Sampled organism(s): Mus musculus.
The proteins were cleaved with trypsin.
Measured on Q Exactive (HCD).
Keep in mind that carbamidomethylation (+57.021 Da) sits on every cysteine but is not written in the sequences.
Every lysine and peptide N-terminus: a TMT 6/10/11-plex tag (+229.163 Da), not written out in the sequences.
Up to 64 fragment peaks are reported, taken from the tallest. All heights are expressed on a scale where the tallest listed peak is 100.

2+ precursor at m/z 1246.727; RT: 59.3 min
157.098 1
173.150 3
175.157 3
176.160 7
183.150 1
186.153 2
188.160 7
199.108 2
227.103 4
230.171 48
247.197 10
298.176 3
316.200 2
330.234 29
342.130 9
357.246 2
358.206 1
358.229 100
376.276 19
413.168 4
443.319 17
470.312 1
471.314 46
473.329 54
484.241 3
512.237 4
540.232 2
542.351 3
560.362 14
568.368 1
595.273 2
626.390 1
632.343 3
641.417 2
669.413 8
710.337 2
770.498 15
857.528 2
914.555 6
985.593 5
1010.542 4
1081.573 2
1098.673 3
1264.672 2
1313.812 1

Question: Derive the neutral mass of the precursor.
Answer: 2491.439 Da, from (m/z − 1.00728) × 2.

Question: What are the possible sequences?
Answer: QIPTPEDAVTILAGSPLSPK
Est. probability: 0.99
Not ruled out: none close

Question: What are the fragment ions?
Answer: {"199.11": "int PT", "227.10": "int PE", "230.17": "intact tag", "298.18": "int SPL", "330.23": "a1", "342.13": "int PED", "358.23": "b1", "376.28": "y1", "413.17": "int PEDA", "443.32": "a2", "471.31": "b2", "473.33": "y2", "512.24": "int PEDAV", "540.23": "int PTPED", "542.35": "y3-18", "560.36": "y3", "568.37": "b3", "641.42": "a4", "669.41": "b4", "770.50": "y5", "857.53": "y6", "914.56": "y7", "985.59": "y8", "1010.54": "b7", "1081.57": "b8", "1098.67": "y9", "1264.67": "b10-17"}

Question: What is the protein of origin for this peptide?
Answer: Nascent polypeptide-associated complex subunit alpha, muscle-specific form (Naca, P70670), residues 1160 to 1179.

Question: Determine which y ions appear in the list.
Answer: y1, y2, y3, y5, y6, y7, y8 and y9.